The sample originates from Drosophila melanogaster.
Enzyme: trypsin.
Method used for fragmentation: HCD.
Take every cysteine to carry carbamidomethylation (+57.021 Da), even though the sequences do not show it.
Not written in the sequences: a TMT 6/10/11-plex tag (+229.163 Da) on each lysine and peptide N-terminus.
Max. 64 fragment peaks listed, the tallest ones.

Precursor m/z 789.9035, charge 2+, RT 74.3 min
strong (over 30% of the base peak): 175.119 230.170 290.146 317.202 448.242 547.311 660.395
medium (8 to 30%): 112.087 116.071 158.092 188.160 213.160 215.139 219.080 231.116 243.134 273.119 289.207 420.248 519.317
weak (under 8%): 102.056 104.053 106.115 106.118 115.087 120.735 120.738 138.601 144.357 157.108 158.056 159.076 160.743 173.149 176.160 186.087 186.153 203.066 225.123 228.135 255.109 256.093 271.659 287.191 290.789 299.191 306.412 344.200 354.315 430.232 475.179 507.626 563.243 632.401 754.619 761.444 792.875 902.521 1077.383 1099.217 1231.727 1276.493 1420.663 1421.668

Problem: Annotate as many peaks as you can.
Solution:
175.119	y1+
290.146	y2+
563.243	y5+
317.202	b1+
448.242	b2+
547.311	b3+
660.395	b4+
902.521	b6+
157.108	y1-H2O+
158.092	y1-NH3+
273.119	y2-NH3+
475.179	y4-NH3+
430.232	b2-H2O+
289.207	a1+
420.248	a2+
519.317	a3+
632.401	a4+
159.076	internal AS
186.087	internal NA
203.066	internal SD
213.160	internal VL
215.139	internal LE-CO
225.123	internal LE-H2O
228.135	internal LN
231.116	internal MV
243.134	internal LE
344.200	internal MVL
102.056	immonium E
104.053	immonium M
112.087	immonium R-NH3
230.170	intact tag

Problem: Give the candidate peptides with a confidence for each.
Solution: SMVLELNASDDR
How sure: high

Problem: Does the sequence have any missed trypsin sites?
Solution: Missed cleavages: none.

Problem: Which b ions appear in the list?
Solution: b1, b2, b3, b4 and b6.